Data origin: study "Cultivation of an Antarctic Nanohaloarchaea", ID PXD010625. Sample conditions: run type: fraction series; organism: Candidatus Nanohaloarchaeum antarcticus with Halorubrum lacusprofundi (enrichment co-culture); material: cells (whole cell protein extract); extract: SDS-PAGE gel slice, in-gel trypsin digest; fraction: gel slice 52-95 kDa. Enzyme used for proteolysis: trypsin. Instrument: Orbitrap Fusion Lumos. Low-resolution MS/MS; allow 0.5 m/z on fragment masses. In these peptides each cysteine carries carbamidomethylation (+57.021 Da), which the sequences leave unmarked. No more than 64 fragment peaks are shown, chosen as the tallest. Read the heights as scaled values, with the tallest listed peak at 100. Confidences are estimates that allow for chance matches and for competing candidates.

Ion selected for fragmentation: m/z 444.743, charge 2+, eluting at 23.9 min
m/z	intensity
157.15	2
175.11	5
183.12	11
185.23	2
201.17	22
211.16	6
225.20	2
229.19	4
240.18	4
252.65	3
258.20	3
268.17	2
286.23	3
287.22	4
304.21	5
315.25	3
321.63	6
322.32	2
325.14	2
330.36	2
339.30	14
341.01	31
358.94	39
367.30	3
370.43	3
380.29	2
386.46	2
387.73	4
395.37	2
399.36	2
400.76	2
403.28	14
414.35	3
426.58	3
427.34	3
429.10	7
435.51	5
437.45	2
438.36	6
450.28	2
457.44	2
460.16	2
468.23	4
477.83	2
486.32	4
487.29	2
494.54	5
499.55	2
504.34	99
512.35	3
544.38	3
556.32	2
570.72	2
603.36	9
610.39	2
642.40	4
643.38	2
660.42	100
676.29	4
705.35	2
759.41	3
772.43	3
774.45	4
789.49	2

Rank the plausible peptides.
EVGVTVER, probability 0.99

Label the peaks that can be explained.
175.11 [y1]; 304.21 [y2]; 403.28 [y3]; 504.34 [y4]; 603.36 [y5]; 660.42 [y6]; 759.41 [y7]; 229.19 [b2]; 157.15 [y1-H2O]; 287.22 [y2-NH3]; 642.40 [y6-H2O]; 211.16 [b2-H2O]; 268.17 [b3-H2O]; 367.30 [b4-H2O]; 468.23 [b5-H2O]; 201.17 [a2]; 258.20 [a3]

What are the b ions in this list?
b2.

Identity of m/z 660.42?
m/z 660.42 is due to y6, that is, the last 6 residues (GVTVER), charge 1+.

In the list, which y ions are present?
y1, y2, y3, y4, y5, y6 and y7.

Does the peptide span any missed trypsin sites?
Zero.